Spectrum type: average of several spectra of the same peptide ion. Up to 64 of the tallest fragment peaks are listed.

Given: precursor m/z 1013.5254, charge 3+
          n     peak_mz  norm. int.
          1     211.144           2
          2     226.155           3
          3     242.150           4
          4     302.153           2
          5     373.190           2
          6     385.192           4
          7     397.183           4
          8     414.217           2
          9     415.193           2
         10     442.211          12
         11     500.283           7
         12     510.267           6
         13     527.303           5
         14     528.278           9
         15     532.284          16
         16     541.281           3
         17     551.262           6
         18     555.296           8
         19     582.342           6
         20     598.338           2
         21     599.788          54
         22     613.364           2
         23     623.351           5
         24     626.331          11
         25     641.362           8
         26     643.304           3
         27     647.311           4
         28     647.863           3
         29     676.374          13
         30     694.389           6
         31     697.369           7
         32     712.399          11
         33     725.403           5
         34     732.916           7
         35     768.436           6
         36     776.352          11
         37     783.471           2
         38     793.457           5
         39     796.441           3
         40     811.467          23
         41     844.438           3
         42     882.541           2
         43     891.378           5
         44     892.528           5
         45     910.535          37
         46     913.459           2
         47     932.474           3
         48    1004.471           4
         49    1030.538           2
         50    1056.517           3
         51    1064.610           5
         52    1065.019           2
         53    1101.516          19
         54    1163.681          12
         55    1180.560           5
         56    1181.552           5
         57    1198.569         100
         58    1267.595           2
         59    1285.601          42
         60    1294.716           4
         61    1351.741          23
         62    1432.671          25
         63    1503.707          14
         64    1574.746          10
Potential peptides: {"SGVGGGILAVVPGVMGIAAFSPPLDEDGNSVR": "99%"}
Formula: C133H216N36O43S | Calculated mass: 3037.5543 Da | Intensity explained: 86% | Protein match: Glutaminase 1 (glsA1, P77454) | Location: 260-291 | Protein's organism: Escherichia coli | Order taken from the database: S1-V3, P12-G13, G28-R32
Fragment annotation: 532.284 y5, 647.311 y6, 776.352 y7, 891.378 y8, 1004.471 y9, 1101.516 y10, 551.262 y10 2+, 1198.569 y11, 599.788 y11 2+, 1285.601 y12, 643.304 y12 2+, 1432.671 y13, 1503.707 y14, 1574.746 y15, 1065.019 y21 2+, 932.474 y29 3+, 415.193 b6, 528.278 b7, 641.362 b8, 712.399 b9, 811.467 b10, 910.535 b11, 1064.610 b13, 1163.681 b14, 1294.716 b15, 1351.741 b16, 1180.560 y11-H2O, 1181.552 y11-NH3, 1267.595 y12-H2O, 397.183 b6-H2O, 510.267 b7-H2O, 623.351 b8-H2O, 694.389 b9-H2O, 793.457 b10-H2O, 892.528 b11-H2O, 500.283 a7, 613.364 a8, 783.471 a10, 882.541 a11, 211.144 internal-PL, 242.150 internal-GIA, 302.153 internal-MGI, 373.190 internal-MGIA, 385.192 internal-PGVM, 442.211 internal-PGVMG, 555.296 internal-PGVMGI

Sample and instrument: Organism: Escherichia coli. Fragmentation mode: HCD.